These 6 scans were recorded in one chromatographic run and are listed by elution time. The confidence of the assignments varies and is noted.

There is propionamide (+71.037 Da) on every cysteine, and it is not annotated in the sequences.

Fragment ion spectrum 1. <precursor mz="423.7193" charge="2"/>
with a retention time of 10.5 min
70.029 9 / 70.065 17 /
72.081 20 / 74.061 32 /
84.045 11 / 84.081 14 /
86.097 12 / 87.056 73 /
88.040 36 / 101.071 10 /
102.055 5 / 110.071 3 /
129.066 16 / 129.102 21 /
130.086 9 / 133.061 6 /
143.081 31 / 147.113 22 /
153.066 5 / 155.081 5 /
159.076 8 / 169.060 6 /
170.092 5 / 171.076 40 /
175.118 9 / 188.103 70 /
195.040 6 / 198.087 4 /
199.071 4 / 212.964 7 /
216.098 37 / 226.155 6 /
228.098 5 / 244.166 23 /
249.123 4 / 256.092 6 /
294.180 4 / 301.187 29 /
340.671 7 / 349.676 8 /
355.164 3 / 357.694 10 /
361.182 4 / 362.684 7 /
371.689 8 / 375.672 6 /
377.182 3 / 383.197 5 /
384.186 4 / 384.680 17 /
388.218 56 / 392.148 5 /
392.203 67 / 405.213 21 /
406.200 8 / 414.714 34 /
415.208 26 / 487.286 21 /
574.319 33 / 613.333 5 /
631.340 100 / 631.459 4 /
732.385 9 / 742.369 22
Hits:
* NTGSVSGPK	99%
Precursor neutral mass: 845.424 Da
Explained peaks: 147.11 = y1+, 244.17 = y2+, 301.19 = y3+, 388.22 = y4+, 487.29 = y5+, 574.32 = y6+, 631.34 = y7+, 732.39 = y8+, 216.10 = b2+, 129.10 = y1-H2O+, 130.09 = y1-NH3+, 226.16 = y2-H2O+, 613.33 = y7-H2O+, 357.69 = y8-H2O++, 198.09 = b2-H2O+, 199.07 = b2-NH3+, 256.09 = b3-NH3+, 87.06 = a1+, 188.10 = a2+, 414.71 = precursor-H2O++, 415.21 = precursor-NH3++, 155.08 = int. GP, 159.08 = int. TG, 70.07 = immonium P, 72.08 = immonium V, 74.06 = immonium T, 84.08 = immonium K-NH3

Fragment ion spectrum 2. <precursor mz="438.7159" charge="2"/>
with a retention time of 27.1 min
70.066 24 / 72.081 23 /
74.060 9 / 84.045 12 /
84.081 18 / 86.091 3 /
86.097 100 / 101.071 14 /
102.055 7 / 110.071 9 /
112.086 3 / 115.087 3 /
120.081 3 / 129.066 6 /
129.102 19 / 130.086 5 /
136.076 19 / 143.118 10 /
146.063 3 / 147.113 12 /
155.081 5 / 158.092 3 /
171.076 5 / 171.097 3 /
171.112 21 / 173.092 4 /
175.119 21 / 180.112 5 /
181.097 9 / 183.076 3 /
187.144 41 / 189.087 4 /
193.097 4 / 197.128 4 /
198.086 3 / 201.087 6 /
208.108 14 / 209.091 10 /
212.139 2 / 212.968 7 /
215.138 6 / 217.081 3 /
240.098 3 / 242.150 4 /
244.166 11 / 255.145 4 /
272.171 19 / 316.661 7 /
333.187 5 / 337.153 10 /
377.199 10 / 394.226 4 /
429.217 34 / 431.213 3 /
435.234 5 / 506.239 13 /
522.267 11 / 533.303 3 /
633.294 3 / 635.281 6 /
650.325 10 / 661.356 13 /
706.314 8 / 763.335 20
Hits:
* LGAEEAMR	99%
Precursor neutral mass: 875.417 Da
Explained peaks: 175.12 = y1+, 377.20 = y3+, 506.24 = y4+, 635.28 = y5+, 706.31 = y6+, 763.34 = y7+, 171.11 = b2+, 242.15 = b3+, 158.09 = y1-NH3+, 143.12 = a2+, 84.05 = immonium E-H2O, 86.10 = immonium L/I, 102.06 = immonium E, 112.09 = immonium R-NH3

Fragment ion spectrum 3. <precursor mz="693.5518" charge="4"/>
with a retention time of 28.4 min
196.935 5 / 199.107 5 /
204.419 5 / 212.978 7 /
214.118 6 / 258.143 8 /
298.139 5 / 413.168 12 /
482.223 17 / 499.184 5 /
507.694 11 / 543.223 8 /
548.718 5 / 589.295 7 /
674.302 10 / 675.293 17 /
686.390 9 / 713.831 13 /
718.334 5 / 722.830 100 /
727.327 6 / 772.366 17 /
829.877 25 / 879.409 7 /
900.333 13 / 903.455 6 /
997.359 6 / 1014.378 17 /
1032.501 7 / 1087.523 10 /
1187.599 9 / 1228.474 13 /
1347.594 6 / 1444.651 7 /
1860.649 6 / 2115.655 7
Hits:
* GSSDHAESENVDVPAEDEGKEGAGEQK	90%
Precursor neutral mass: 2770.178 Da
Explained peaks: 589.30 = y6+, 718.33 = y7+, 903.46 = y9+, 1032.50 = y10+, 1347.59 = y13+, 674.30 = y13++, 1444.65 = y14+, 722.83 = y14++, 482.22 = y14+++, 772.37 = y15++, 829.88 = y16++, 879.41 = y17++, 900.33 = b9+, 1014.38 = b10+, 507.69 = b10++, 1228.47 = b12+, 258.14 = y2-NH3+, 713.83 = y14-H2O++, 997.36 = b10-NH3+, 499.18 = b10-NH3++, 548.72 = b11-NH3++, 214.12 = int. NV, 298.14 = int. PAE, 413.17 = int. PAED

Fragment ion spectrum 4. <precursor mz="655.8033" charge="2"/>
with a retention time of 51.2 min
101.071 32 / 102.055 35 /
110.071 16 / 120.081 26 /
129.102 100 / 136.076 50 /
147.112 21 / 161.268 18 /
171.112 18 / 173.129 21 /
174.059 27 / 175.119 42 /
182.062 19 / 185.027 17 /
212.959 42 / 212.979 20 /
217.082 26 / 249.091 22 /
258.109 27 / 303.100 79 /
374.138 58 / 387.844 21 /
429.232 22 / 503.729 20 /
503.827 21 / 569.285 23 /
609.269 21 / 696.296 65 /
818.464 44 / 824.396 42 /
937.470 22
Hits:
* [Acetyl]-MEALKSESMSR	90%
Precursor neutral mass: 1309.592 Da
Explained peaks: 175.12 = y1+, 609.27 = y5+, 696.30 = y6+, 824.40 = y7+, 937.47 = y8+, 569.29 = y10++, 174.06 = b1+, 303.10 = b2+, 374.14 = b3+, 102.06 = immonium E

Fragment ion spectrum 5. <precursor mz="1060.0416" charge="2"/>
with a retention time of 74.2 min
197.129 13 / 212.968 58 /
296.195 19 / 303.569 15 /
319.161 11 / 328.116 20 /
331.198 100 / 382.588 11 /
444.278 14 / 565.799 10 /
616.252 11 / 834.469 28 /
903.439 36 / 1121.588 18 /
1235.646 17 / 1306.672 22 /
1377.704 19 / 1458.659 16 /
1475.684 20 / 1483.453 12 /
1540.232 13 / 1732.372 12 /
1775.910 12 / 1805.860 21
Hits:
* LTVPDDTAANCIYLNIPSK	90%
Precursor neutral mass: 2118.069 Da
Explained peaks: 331.20 = y3+, 444.28 = y4+, 834.47 = y7+, 1121.59 = y9+, 1235.65 = y10+, 1306.67 = y11+, 1377.70 = y12+, 1805.86 = y16+, 903.44 = y16++, 197.13 = b2-H2O+, 296.20 = b3-H2O+

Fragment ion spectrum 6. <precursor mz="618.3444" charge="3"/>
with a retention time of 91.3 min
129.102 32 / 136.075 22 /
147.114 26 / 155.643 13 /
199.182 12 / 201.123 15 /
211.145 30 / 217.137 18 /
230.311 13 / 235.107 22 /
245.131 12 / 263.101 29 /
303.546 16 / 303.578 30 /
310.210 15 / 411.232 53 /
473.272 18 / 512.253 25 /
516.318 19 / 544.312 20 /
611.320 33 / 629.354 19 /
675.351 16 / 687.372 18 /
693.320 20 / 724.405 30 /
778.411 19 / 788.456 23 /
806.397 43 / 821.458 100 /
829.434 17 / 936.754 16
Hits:
* MLLM[Oxidation]MGLLLPLVYAMK	50%
* MLLMM[Oxidation]GLLLPLVYAMK	45%
Precursor neutral mass: 1852.011 Da
Explained peaks (best match): 147.11 = y1+, 512.25 = y4+, 611.32 = y5+, 724.41 = y6+, 821.46 = y7+, 411.23 = y7++, 245.13 = b2+, 806.40 = b7+, 129.10 = y1-H2O+, 217.14 = a2+, 211.15 = int. LP, 235.11 = int. YA, 310.21 = int. PLV, 473.27 = int. PLVY, 544.31 = int. PLVYA, 675.35 = int. PLVYAM, 136.08 = immonium Y

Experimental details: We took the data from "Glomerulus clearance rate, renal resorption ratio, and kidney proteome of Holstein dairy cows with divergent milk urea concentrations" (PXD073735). The sample originates from Bos taurus. Peptides were produced with trypsin as the protease. The peptides were measured on Q Exactive HF.